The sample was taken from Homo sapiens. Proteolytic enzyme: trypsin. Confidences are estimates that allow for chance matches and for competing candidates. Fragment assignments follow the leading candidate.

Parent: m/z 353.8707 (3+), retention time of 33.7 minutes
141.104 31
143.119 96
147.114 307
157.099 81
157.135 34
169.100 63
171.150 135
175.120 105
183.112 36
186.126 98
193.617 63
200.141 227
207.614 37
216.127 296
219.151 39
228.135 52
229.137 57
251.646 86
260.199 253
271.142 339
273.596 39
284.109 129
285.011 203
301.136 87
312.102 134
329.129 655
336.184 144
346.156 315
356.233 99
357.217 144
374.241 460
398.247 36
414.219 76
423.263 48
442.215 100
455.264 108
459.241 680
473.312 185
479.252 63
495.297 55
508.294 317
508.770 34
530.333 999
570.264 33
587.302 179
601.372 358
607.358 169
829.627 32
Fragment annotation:
y1+: 147.114
y2+: 260.199
y3+: 374.241
y4+: 473.312
y5+: 530.333
y6+: 601.372
b2+: 346.156
b3+: 459.241
b5+: 587.302
y3-H2O+: 356.233
y3-NH3+: 357.217
b2-NH3+: 329.129
b3-NH3+: 442.215
internal-GV: 157.099
internal-NI-CO: 200.141
internal-NI: 228.135
internal-GVN: 271.142
Peptide candidates:
#1 (+57.02)-C(+57.02)KIAGVNIK	65%
#2 C(+57.02)K(+57.02)IAGVNIK	5%
Measured neutral mass: 1058.590 Da